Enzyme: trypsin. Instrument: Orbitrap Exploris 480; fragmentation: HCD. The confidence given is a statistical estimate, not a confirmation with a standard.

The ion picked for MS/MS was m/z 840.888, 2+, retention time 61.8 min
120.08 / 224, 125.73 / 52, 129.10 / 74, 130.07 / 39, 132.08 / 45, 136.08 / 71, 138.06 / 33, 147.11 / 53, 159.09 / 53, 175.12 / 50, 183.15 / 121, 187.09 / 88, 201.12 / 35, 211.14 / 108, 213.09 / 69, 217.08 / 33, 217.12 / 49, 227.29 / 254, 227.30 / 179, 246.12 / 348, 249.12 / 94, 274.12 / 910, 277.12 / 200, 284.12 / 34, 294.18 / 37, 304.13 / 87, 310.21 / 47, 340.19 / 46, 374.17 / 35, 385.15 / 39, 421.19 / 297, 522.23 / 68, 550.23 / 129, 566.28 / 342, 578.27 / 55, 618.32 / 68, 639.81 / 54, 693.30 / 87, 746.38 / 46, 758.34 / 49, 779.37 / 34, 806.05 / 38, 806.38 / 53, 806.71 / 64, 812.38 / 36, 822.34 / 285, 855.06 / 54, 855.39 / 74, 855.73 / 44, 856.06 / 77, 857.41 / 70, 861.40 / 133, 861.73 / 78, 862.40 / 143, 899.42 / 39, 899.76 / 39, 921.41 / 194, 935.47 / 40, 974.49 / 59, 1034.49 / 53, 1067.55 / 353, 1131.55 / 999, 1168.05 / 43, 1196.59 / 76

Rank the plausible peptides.
1. SWFEPLVEDM[Oxidation]QRQ, near certain, 99%

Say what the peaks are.
120.08 immonium F
159.09 immonium W
183.15 internal-PL-CO
211.14 internal-PL
246.12 a2+
249.12 internal-FE-CO
274.12 b2+
277.12 internal-FE
310.21 internal-PLV
340.19 internal-EPL
374.17 internal-FEP
421.19 b3+
522.23 a4+
550.23 b4+
566.28 y9++
578.27 y4+
693.30 y5+
758.34 y6-CH4SO+
822.34 y6+
857.41 y7-CH4SO+
921.41 y7+
1034.49 y8+
1067.55 y9-CH4SO+
1131.55 y9+
1196.59 y10-CH4SO+

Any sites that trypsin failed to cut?
Cleavage did not occur after R12; the total is 1.

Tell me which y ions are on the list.
y4, y5, y6, y7, y8 and y9.

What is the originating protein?
Apolipoprotein E (APOE, P02649), residues 281 to 293.